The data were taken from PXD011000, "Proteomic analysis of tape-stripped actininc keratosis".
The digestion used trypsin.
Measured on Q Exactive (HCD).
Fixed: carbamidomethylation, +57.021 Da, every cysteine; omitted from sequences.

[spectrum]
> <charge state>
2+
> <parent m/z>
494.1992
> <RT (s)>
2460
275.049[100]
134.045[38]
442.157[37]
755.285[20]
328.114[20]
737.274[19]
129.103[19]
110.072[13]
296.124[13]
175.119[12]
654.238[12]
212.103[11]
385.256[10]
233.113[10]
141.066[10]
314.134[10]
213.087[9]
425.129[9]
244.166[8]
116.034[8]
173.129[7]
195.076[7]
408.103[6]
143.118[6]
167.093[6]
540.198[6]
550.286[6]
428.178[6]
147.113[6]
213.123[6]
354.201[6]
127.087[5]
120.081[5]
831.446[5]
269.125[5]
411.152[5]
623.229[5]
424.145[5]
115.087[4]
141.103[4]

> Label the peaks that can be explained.
| m/z | ion |
|---|---|
| 134.05 | y_1 |
| 442.16 | b_4 |
| 755.29 | b_7 |
| 328.11 | internal PDD |
| 737.27 | b_7-H2O |
| 296.12 | internal PDT-H2O |
| 654.24 | b_6 |
| 212.10 | b_2 |
| 233.11 | y_2 |
| 314.13 | internal PDT |
| 425.13 | b_4-NH3 |
| 116.03 | y_1-H2O |
| 195.08 | b_2-NH3 |
| 540.20 | internal PDDPD |
| 424.15 | b_4-H2O |

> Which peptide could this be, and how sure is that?
- NPDDPDTVD (prob. 0.99)

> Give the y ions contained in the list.
y1 and y2.

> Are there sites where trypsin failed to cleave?
Count: 0.

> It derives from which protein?
Filaggrin-2 (FLG2, Q5D862), residues 47 to 55.